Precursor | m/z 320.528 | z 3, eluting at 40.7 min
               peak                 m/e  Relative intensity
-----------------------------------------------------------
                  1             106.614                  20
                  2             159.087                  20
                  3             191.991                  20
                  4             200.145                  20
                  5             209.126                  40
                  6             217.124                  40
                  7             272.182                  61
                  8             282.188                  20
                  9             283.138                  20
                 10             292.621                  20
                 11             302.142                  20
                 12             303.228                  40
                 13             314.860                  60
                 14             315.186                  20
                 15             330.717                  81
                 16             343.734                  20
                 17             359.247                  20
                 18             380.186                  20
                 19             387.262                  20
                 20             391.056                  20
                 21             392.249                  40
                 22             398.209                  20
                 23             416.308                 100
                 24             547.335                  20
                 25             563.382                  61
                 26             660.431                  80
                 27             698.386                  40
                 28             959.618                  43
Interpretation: WIPFLKR 0.99
Formula: C49H74N12O8
Theoretical neutral mass: 958.5753 Da
Bond coverage: 5 of 6
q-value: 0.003
Neutral mass: 958.562 Da
Fragment ions:
- y2, 303.228
- y3, 416.308
- y4, 563.382
- y4(2+), 282.188
- y5, 660.431
- y5(2+), 330.717
- y6(2+), 387.262
- y3-17(2+), 200.145
- a2, 272.182
- parent-17(3+), 314.860

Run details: For digestion, trypsin was used.